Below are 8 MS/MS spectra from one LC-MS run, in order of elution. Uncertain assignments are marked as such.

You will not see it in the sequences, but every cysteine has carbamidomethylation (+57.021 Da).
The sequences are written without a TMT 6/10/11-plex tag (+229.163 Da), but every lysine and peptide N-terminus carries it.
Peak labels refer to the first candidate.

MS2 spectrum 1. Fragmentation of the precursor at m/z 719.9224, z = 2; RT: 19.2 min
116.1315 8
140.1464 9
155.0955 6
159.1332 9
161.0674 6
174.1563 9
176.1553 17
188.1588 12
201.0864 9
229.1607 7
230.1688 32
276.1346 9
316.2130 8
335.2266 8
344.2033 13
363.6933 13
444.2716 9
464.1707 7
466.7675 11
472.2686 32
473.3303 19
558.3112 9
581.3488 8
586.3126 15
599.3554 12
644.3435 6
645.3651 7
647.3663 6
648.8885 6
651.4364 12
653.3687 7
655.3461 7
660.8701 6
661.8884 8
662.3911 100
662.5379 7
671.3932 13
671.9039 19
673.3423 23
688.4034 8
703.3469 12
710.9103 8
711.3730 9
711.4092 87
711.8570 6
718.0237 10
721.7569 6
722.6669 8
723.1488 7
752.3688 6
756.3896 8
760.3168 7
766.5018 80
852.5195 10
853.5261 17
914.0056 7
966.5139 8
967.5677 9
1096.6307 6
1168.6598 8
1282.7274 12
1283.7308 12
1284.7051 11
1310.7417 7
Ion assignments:
473.33  y2 +KP
335.23  y4++ +PV
766.50  y5 +P
853.53  y6 +S
967.57  y7 +N
472.27  b2 +NQ
586.31  b3 +N
673.34  b4 +S
966.51  b7 +PPV
662.39  b8++ +K
651.44  y4-H2O
316.21  a1
444.27  a2
558.31  a3
710.91  precursor-H2O++
711.41  precursor-NH3++
230.17  tag ion
Assignment: NQNSPPVKP
Estimated probability: 99%
Elemental formula: C58[13C]8H109N15[15N]2O18
Precursor mass error: -3.0 ppm
Backbone bonds with an ion: 6 of 8
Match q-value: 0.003
Precursor neutral mass: 1437.830 Da
Specificity: one end was not made by the enzyme

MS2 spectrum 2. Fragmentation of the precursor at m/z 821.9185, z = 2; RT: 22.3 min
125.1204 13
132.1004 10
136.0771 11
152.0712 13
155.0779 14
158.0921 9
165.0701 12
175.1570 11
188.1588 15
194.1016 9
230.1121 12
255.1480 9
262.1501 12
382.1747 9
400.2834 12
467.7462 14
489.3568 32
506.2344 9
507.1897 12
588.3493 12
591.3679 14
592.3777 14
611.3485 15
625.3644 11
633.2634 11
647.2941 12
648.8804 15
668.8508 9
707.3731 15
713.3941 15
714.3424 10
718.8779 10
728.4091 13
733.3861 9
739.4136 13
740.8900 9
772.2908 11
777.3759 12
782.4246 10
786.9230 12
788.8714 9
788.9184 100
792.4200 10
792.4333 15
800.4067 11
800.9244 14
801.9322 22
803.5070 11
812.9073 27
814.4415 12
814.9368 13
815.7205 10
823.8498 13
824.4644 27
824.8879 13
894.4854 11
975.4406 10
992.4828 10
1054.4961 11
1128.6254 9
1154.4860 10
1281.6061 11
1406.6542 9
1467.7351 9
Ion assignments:
262.15  y2 +SR
588.35  y5 +INV
1054.50  b7
1281.61  b9 +IN
1467.74  b11 +VS
158.09  y1-NH3
812.91  precursor-NH3++
136.08  imm. Y
Assignment: TEENTYSINVSR selected as M+1
Estimated probability: 45%
Precursor neutral mass: 1641.822 Da (M+1 peak)

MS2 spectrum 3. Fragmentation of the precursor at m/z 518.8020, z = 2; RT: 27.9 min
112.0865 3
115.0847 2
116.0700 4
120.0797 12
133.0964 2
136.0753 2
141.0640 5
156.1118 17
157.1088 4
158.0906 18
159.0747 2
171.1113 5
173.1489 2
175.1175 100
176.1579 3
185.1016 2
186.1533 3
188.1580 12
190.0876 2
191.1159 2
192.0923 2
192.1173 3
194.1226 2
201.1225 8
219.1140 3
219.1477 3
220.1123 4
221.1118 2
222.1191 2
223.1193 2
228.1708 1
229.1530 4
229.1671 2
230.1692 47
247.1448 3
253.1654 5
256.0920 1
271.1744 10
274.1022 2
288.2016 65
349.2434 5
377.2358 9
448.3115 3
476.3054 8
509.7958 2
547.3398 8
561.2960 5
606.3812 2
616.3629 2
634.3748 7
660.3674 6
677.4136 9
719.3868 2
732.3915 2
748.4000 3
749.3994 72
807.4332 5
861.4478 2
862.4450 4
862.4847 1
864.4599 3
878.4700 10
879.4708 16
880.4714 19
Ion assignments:
175.12  y1 +R
288.20  y2 +I
561.30  y5 +ASD
660.37  y6 +V
377.24  b1 +F
476.31  b2 +V
547.34  b3 +A
634.37  b4 +S
749.40  b5 +D
862.48  b6 +I
157.11  y1-H2O
158.09  y1-NH3
271.17  y2-NH3
616.36  b4-H2O
349.24  a1
448.31  a2
606.38  a4
509.80  precursor-H2O++
141.06  int. AS-H2O
159.07  int. AS
171.11  int. VA
256.09  int. ASD-H2O
274.10  int. ASD
112.09  imm. R-NH3
120.08  imm. F
230.17  tag ion
Assignment: FVASDIR
Estimated probability: 98%
Elemental formula: C44[13C]4H78N11[15N]O13
Precursor mass error: -2.1 ppm
Backbone bonds with an ion: 6 of 6
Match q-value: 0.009
Precursor neutral mass: 1035.589 Da

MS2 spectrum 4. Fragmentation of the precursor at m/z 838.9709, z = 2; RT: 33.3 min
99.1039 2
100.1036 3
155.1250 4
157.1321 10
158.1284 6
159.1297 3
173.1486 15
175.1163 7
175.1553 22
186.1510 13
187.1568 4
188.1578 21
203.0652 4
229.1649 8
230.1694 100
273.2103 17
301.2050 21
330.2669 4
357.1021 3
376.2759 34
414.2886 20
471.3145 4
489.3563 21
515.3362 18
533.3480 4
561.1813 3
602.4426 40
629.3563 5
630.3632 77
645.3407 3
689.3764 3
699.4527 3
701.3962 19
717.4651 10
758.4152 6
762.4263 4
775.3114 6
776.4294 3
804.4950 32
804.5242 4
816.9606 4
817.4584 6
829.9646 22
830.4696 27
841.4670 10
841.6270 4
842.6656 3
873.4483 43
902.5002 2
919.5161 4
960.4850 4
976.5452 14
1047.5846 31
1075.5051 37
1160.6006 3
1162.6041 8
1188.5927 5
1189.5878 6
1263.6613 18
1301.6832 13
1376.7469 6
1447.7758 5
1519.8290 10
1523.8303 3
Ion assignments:
376.28  y1 +K
489.36  y2 +I
602.44  y3 +I
717.47  y4 +D
804.50  y5 +S
919.52  y6 +D
976.55  y7 +G
1047.58  y8 +A
1162.60  y9 +D
1263.66  y10 +T
1376.75  y11 +I
301.21  b1 +A
414.29  b2 +I
515.34  b3 +T
630.36  b4 +D
701.40  b5 +A
758.42  b6 +G
873.45  b7 +D
960.49  b8 +S
1075.51  b9 +D
1188.59  b10 +I
1301.68  b11 +I
699.45  y4-H2O
902.50  y6-NH3
273.21  a1
1160.60  a10
829.96  precursor-H2O++
830.47  precursor-NH3++
203.07  int. DS
230.17  tag ion
1189.59  b10 M+1
Assignment: AITDAGDSDIIK
Estimated probability: 99%
Elemental formula: C67[13C]8H127N15[15N]2O25
Precursor mass error: -7.5 ppm
Backbone bonds with an ion: 11 of 11
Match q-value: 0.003
Precursor neutral mass: 1675.927 Da
Specificity: one end was not made by the enzyme

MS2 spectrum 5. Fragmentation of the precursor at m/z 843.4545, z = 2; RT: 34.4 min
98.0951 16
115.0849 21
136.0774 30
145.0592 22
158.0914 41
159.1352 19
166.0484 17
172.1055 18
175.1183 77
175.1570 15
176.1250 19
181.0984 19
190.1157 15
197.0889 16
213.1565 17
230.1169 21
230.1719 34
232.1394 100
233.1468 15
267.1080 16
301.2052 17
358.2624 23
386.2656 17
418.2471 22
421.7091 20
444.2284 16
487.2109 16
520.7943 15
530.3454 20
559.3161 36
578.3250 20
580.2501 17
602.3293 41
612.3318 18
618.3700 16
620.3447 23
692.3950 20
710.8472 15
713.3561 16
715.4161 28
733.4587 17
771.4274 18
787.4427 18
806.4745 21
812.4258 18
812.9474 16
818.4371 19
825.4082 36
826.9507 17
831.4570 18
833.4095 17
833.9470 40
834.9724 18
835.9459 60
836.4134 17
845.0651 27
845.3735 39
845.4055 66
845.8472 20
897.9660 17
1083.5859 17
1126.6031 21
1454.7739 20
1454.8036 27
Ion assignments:
175.12  y1 +R
232.14  y2 +G
559.32  y5 +LVD
1083.59  y10
386.27  b2 +GV
602.33  b4 +SE
715.42  b5 +L
1126.60  b9
158.09  y1-NH3
825.41  y8-NH3
358.26  a2
833.95  precursor-H2O++
Assignment: GVSELQPGELVDGR selected as M+1
Estimated probability: 60%
Precursor neutral mass: 1684.894 Da (M+1 peak)

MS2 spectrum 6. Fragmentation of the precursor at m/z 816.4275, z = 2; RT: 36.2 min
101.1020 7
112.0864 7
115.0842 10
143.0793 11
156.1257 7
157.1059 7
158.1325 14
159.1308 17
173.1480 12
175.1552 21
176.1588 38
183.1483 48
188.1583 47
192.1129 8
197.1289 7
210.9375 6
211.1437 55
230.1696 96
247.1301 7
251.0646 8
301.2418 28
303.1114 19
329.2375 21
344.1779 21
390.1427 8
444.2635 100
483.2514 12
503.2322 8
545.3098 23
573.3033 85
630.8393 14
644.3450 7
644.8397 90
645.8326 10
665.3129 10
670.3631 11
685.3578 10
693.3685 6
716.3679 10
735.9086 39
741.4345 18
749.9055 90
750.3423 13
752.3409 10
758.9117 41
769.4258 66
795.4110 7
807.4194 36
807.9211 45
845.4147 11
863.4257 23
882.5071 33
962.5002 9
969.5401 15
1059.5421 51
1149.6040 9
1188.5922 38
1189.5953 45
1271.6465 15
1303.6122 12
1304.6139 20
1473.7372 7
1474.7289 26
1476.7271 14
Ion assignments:
247.13  y2 +LD
344.18  y3 +P
750.34  y6 +SM(+31.99)R
863.43  y7 +L
962.50  y8 +V
1059.54  y9 +P
1188.59  y10 +E
1303.61  y11 +D
329.24  b1 +V
444.26  b2 +D
573.30  b3 +E
670.36  b4 +P
769.43  b5 +V
882.51  b6 +L
969.54  b7 +S
644.84  b9++ +M(+31.99)R
693.37  b10++ +P
749.91  b11++ +L
483.25  y4-NH3
845.41  y7-H2O
1271.65  b9-NH3
301.24  a1
545.31  a3
741.43  a5
807.42  precursor-H2O++
807.92  precursor-NH3++
183.15  int. PL-CO
197.13  int. PV
211.14  int. PL
716.37  int. PVLSM(+31.99)R
112.09  imm. R-NH3
230.17  tag ion
1189.60  y10 M+1
Assignment: VDEPVLSM(+31.99)RPLD
Estimated probability: 90%
Elemental formula: C67[13C]4H119N16[15N]O24S
Precursor mass error: -2.1 ppm
Backbone bonds with an ion: 10 of 11
Precursor neutral mass: 1630.840 Da

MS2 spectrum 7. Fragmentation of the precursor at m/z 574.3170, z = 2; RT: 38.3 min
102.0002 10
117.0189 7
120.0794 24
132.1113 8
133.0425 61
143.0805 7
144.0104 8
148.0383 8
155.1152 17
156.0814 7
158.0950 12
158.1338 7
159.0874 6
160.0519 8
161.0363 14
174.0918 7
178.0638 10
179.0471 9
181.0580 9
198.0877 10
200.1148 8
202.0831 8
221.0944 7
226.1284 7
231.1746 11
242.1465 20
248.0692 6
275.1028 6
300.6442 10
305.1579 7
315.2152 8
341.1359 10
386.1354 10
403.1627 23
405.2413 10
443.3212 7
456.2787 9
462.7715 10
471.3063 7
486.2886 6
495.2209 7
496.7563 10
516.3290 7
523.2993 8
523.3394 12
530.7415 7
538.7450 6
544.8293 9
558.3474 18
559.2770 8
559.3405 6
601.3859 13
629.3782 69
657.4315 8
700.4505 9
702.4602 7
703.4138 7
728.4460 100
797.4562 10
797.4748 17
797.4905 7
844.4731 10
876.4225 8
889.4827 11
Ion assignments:
471.31  b2 +LQ
558.35  b3 +S
629.38  b4 +A
728.45  b5 +V
403.16  y3-NH3
443.32  a2
601.39  a4
700.45  a5
133.04  imm. C(cam)
Assignment: LQSAVCQL
Estimated probability: 85%
Elemental formula: C46[13C]4H87N12[15N]O15S
Precursor mass error: -6.6 ppm
Backbone bonds with an ion: 4 of 7
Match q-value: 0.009
Precursor neutral mass: 1146.619 Da
Specificity: one end was not made by the enzyme

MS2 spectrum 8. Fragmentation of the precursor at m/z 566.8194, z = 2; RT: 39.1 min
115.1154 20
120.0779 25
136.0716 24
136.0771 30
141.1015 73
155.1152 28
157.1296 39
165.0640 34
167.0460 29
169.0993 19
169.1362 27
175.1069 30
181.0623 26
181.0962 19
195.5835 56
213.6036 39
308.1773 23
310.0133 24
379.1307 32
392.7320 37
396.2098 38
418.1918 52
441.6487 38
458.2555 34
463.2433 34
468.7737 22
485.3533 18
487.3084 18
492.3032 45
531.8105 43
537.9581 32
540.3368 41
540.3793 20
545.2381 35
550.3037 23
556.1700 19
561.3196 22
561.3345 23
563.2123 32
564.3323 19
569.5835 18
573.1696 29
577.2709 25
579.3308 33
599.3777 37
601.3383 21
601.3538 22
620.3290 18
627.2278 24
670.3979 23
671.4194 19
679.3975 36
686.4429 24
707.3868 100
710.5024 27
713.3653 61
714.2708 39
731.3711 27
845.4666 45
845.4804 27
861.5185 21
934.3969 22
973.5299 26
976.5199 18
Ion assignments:
599.38  b4
Assignment: AQVADATAR selected as M+1
Estimated probability: 25%
Precursor neutral mass: 1131.624 Da (M+1 peak)

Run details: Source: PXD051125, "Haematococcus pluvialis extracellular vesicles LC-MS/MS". The sample: organism: Haematococcus pluvialis; material: extracellular vesicles from culture medium; treatment: high light (350 µmol/m2/s) and sodium acetate (45 mM) stress; extract: exosome protein extraction kit, tryptic peptides; method: TMT labelling, HPLC fractionation, LC-MS/MS. Proteolytic enzyme: trypsin.